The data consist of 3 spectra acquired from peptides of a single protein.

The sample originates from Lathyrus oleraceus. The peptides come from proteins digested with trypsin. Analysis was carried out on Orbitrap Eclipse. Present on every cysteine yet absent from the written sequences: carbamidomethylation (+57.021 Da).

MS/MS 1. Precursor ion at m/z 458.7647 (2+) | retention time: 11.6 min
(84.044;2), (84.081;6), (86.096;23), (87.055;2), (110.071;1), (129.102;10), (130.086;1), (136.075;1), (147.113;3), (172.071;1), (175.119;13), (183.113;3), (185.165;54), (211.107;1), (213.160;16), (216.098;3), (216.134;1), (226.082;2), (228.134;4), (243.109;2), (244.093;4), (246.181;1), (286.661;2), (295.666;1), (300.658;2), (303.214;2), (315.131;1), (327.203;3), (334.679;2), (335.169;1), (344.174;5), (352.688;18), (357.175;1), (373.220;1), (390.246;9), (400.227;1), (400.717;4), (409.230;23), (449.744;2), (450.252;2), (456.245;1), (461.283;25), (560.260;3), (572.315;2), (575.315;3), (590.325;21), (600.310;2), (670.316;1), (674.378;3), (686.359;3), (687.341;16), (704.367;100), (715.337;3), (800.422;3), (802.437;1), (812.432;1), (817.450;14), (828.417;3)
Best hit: VLNEASKR
Certainty: 99%
Labelled peaks:
* 84.044 = imm E-H2O
* 84.081 = imm K-NH3
* 86.096 = imm L/I
* 87.055 = imm N
* 175.119 = y1
* 185.165 = a2
* 213.160 = b2
* 216.098 = internal NE-CO
* 216.134 = internal SK
* 226.082 = internal NE-H2O
* 228.134 = internal LN
* 244.093 = internal NE
* 286.661 = y5-H2O^2
* 295.666 = y5^2
* 303.214 = y2
* 315.131 = internal NEA
* 327.203 = b3
* 344.174 = y6-NH3^2
* 352.688 = y6^2
* 357.175 = internal LNE
* 373.220 = y3-NH3
* 390.246 = y3
* 400.227 = y7-H2O^2
* 400.717 = y7-NH3^2
* 409.230 = y7^2
* 450.252 = precursor-NH3^2
* 456.245 = b4
* 461.283 = y4
* 572.315 = y5-H2O
* 590.325 = y5
* 686.359 = y6-H2O
* 687.341 = y6-NH3
* 704.367 = y6
* 800.422 = y7-NH3
* 817.450 = y7

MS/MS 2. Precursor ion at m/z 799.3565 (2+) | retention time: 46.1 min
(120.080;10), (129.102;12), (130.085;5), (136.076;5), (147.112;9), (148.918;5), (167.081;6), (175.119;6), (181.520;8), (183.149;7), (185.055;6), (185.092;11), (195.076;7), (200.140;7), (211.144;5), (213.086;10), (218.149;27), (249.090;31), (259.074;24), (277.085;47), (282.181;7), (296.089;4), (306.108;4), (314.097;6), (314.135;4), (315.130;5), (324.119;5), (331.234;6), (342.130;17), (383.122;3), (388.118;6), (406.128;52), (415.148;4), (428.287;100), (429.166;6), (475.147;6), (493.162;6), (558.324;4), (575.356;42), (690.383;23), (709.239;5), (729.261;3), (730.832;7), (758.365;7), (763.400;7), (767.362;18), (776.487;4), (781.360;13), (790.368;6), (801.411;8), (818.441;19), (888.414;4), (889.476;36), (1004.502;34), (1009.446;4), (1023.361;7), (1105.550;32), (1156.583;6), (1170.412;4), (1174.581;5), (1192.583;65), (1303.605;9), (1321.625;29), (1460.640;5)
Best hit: M[Oxidation]EESTDAQDFPIAK
Certainty: 99%
Labelled peaks:
* 120.080 = imm F
* 129.102 = y1-H2O
* 130.085 = y1-NH3
* 147.112 = y1
* 183.149 = internal PI-CO
* 200.140 = y2-H2O
* 211.144 = internal PI
* 213.086 = b2-CH4SO
* 218.149 = y2
* 249.090 = a2
* 259.074 = b2-H2O
* 277.085 = b2
* 282.181 = internal PIA
* 315.130 = internal DAQ
* 331.234 = y3
* 342.130 = b3-CH4SO
* 388.118 = b3-H2O
* 406.128 = b3
* 428.287 = y4
* 475.147 = b4-H2O
* 493.162 = b4
* 558.324 = y5-NH3
* 575.356 = y5
* 690.383 = y6
* 709.239 = b6
* 767.362 = precursor-CH4SO^2
* 801.411 = y7-NH3
* 818.441 = y7
* 889.476 = y8
* 1004.502 = y9
* 1023.361 = b9
* 1105.550 = y10
* 1170.412 = b10
* 1174.581 = y11-H2O
* 1192.583 = y11
* 1303.605 = y12-H2O
* 1321.625 = y12

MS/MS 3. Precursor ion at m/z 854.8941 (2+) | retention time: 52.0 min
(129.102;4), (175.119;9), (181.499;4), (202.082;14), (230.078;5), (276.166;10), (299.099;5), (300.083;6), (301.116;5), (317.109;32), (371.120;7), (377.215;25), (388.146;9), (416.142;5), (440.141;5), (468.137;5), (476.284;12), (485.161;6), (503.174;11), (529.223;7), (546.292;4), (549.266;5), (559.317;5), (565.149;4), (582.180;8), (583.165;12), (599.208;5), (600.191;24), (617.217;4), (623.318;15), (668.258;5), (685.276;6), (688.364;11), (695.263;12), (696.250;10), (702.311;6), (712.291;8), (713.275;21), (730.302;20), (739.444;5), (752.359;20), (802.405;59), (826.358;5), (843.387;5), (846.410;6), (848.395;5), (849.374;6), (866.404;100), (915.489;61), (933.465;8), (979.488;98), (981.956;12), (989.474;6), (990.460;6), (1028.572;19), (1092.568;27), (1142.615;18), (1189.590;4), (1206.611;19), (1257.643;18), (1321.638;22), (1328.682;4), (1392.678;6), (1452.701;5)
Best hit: SNDADNLINEM[Oxidation]VTTR
Certainty: 99%
Labelled peaks:
* 175.119 = y1
* 202.082 = b2
* 230.078 = internal ND
* 276.166 = y2
* 299.099 = b3-H2O
* 300.083 = b3-NH3
* 301.116 = internal NDA
* 317.109 = b3
* 371.120 = b4-NH3
* 377.215 = y3
* 388.146 = b4
* 416.142 = internal NDAD
* 476.284 = y4
* 485.161 = b5-H2O
* 503.174 = b5
* 559.317 = y5-CH4SO
* 599.208 = b6-H2O
* 600.191 = b6-NH3
* 617.217 = b6
* 623.318 = y5
* 688.364 = y6-CH4SO
* 712.291 = b7-H2O
* 713.275 = b7-NH3
* 730.302 = b7
* 752.359 = y6
* 802.405 = y7-CH4SO
* 826.358 = b8-NH3
* 843.387 = b8
* 848.395 = y7-H2O
* 849.374 = y7-NH3
* 866.404 = y7
* 915.489 = y8-CH4SO
* 979.488 = y8
* 1028.572 = y9-CH4SO
* 1092.568 = y9
* 1142.615 = y10-CH4SO
* 1189.590 = y10-NH3
* 1206.611 = y10
* 1257.643 = y11-CH4SO
* 1321.638 = y11
* 1328.682 = y12-CH4SO
* 1392.678 = y12

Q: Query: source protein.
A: Pentatricopeptide repeat-containing protein (KIW84_041768, A0A9D5APR3, Pisum sativum).

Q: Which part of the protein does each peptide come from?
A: SNDADNLINEMVTTR (610-624), VLNEASKR (687-694), MEESTDAQDFPIAK (754-767).

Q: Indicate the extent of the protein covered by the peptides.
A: 37 of 861 amino acid residues (4%).